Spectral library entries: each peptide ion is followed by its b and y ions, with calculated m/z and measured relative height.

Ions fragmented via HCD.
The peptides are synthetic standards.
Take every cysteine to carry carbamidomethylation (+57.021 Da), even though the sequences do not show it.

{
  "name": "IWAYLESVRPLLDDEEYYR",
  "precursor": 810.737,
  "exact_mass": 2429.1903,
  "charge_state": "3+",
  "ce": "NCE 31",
  "peak_list": {"175.119": [70, "y1"],"300.171": [350, "b2"],"338.182": [9, "y2"],"371.208": [152, "b3"],"501.246": [43, "y3"],"534.271": [36, "b4"],"630.288": [39, "y4"],"734.857": [28, "y11 2+"],"759.331": [96, "y5"],"784.391": [44, "y12 2+"],"827.907": [166, "y13 2+"],"874.358": [110, "y6"],"892.429": [253, "y14 2+"],"948.971": [301, "y15 2+"],"1030.502": [385, "y16 2+"],"1066.021": [1000, "y17 2+"],"1102.469": [15, "y8"],"1159.060": [155, "y18 2+"],"1312.606": [52, "y10"]}
}

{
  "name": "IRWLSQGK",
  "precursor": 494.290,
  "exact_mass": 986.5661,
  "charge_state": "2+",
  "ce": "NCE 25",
  "peak_list": {"147.113": [683, "y1"],"204.134": [877, "y2"],"270.192": [250, "b2"],"332.193": [184, "y3"],"419.225": [586, "y4"],"456.272": [97, "b3"],"532.309": [65, "y5"],"569.356": [636, "b4"],"656.388": [455, "b5"],"718.388": [451, "y6"],"784.446": [1000, "b6"],"841.468": [790, "b7"]}
}

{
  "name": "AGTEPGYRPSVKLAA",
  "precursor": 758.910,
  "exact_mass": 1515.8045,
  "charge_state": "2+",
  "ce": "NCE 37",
  "peak_list": {"129.066": [106, "b2"],"161.092": [180, "y2"],"230.114": [687, "b3"],"274.176": [50, "y3"],"359.156": [90, "b4"],"402.271": [99, "y4"],"579.835": [81, "y11 2+"],"622.325": [22, "b12 2+"],"644.356": [12, "y12 2+"],"676.294": [12, "b7"],"678.867": [363, "b13 2+"],"685.424": [30, "y7"],"714.386": [87, "b14 2+"],"723.391": [21, "y14 2+"],"832.395": [115, "b8"],"841.525": [30, "y8"],"1004.589": [30, "y9"],"1016.480": [81, "b10"],"1061.610": [119, "y10"],"1115.548": [162, "b11"],"1158.663": [1000, "y11"],"1243.643": [271, "b12"],"1287.706": [47, "y12"],"1356.727": [15, "b13"],"1388.753": [14, "y13"]}
}

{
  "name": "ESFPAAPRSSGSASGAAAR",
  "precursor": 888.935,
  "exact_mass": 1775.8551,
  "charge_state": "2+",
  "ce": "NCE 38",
  "peak_list": {"175.119": [1000, "y1"],"217.082": [233, "b2"],"587.800": [285, "y13 2+"],"603.321": [161, "y7"],"707.363": [427, "y16 2+"],"747.374": [296, "y9"],"824.414": [578, "y18 2+"],"834.406": [213, "y10"],"921.438": [524, "y11"],"1174.592": [205, "y13"],"1389.639": [150, "b15"],"1460.676": [159, "b16"],"1602.751": [204, "b18"]}
}

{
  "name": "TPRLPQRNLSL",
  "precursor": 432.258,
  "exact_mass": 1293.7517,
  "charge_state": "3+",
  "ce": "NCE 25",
  "peak_list": {"132.102": [222, "y1"],"199.108": [6, "b2"],"219.134": [122, "y2"],"234.650": [7, "b4 2+"],"283.176": [5, "b5 2+"],"347.206": [7, "b6 2+"],"355.209": [19, "b3"],"414.240": [12, "y7 2+"],"425.256": [22, "b7 2+"],"468.293": [37, "b4"],"482.278": [185, "b8 2+"],"538.820": [555, "b9 2+"],"548.833": [53, "y9 2+"],"582.336": [1000, "b10 2+"],"597.359": [372, "y10 2+"],"602.362": [34, "y5"],"730.421": [15, "y6"],"827.473": [10, "y7"]}
}

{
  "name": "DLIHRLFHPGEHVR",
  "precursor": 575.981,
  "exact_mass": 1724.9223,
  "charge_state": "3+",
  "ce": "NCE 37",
  "peak_list": {"175.119": [495, "y1"],"206.127": [16, "y3 2+"],"229.118": [230, "b2"],"274.187": [73, "y2"],"299.159": [45, "y5 2+"],"318.185": [66, "b5 2+"],"342.202": [22, "b3"],"347.685": [699, "y6 2+"],"374.727": [51, "b6 2+"],"411.246": [222, "y3"],"416.215": [27, "y7 2+"],"448.261": [26, "b7 2+"],"479.261": [51, "b4"],"516.791": [34, "b8 2+"],"540.289": [116, "y4"],"597.310": [519, "y5"],"624.341": [71, "y10 2+"],"635.362": [119, "b5"],"692.871": [239, "y11 2+"],"694.363": [1000, "y6"],"748.446": [109, "b6"],"749.413": [256, "y12 2+"],"831.422": [70, "y7"],"895.515": [240, "b7"],"978.490": [20, "y8"],"1032.574": [158, "b8"],"1091.574": [28, "y9"]}
}

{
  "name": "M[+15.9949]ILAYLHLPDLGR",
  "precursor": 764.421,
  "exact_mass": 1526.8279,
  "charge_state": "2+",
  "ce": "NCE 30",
  "peak_list": {"175.119": [276, "y1"],"232.140": [40, "y2"],"261.127": [345, "b2"],"345.224": [617, "y3"],"374.211": [384, "b3"],"445.248": [219, "b4"],"542.301": [153, "y9 2+"],"557.304": [897, "y5"],"608.311": [197, "b5"],"634.362": [263, "y11 2+"],"670.388": [419, "y6"],"721.395": [78, "b6"],"807.447": [1000, "y7"],"858.454": [203, "b7"],"920.531": [519, "y8"],"971.538": [221, "b8"],"1083.595": [546, "y9"],"1154.632": [543, "y10"],"1267.716": [268, "y11"]}
}

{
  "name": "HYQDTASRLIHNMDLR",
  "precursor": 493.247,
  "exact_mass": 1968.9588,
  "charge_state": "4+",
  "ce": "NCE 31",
  "peak_list": {"175.119": [105, "y1"],"288.203": [1000, "y2"],"301.130": [296, "b2"],"323.135": [23, "b5 2+"],"324.660": [21, "y5 2+"],"393.190": [62, "y6 2+"],"403.230": [247, "y3"],"441.558": [146, "b11 3+"],"442.575": [24, "y11 3+"],"476.258": [221, "y12 3+"],"479.573": [344, "b12 3+"],"480.220": [231, "b8 2+"],"523.253": [32, "b13 3+"],"534.270": [187, "y4"],"536.762": [408, "b9 2+"],"544.215": [219, "b4"],"557.286": [55, "y14 3+"],"561.595": [253, "b14 3+"],"593.304": [594, "b10 2+"],"611.641": [77, "y15 3+"],"627.840": [104, "y10 2+"],"645.263": [27, "b5"],"648.313": [408, "y5"],"661.834": [208, "b11 2+"],"663.359": [117, "y11 2+"],"713.883": [52, "y12 2+"],"718.855": [28, "b12 2+"],"771.396": [201, "y13 2+"],"785.372": [79, "y6"],"835.426": [35, "y14 2+"],"1185.601": [29, "b10"]}
}

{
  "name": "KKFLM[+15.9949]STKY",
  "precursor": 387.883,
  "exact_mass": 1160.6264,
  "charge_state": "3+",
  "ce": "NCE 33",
  "peak_list": {"129.102": [1000, "b2 2+"],"182.081": [218, "y1"],"257.197": [22, "b2"],"310.176": [168, "y2"],"404.266": [16, "b3"],"411.224": [52, "y3"],"498.256": [115, "y4"],"517.273": [26, "y8 2+"],"517.350": [13, "b4"],"645.291": [27, "y5"],"758.375": [12, "y6"],"852.465": [9, "b7"],"905.444": [9, "y7"]}
}